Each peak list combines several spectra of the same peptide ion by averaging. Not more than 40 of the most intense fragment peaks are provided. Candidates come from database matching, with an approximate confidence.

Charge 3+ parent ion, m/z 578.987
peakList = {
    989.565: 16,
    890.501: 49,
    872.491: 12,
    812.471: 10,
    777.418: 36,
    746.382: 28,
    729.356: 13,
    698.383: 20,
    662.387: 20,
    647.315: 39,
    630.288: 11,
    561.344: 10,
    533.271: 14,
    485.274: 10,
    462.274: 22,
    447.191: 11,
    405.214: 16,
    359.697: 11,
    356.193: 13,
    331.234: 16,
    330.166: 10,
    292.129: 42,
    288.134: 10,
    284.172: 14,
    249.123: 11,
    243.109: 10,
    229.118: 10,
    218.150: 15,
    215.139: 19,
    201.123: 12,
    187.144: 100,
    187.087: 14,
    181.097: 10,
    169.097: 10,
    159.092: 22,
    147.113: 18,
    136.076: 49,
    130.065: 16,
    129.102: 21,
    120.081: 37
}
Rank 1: YQIQNVVLDTVMLAK
Conf.: 0.99
Modifications: none; Elemental formula: C78H131N19O23S; Bonds covered: 13 of 14
Fragment matches: 147.113 is y1, 218.150 is y2, 331.234 is y3, 462.274 is y4, 561.344 is y5, 662.387 is y6, 777.418 is y7, 890.501 is y8, 989.565 is y9, 292.129 is b2, 405.214 is b3, 533.271 is b4, 647.315 is b5, 746.382 is b6, 129.102 is y1-18, 201.123 is y2-17, 872.491 is y8-18, 630.288 is b5-17, 729.356 is b6-17, 229.118 is int LD, 243.109 is int QN, 330.166 is int LDT, 356.193 is int IQN, 447.191 is int DTVM, 136.076 is Imm-Y

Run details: Taxon: Escherichia coli. How were the ions fragmented? By HCD.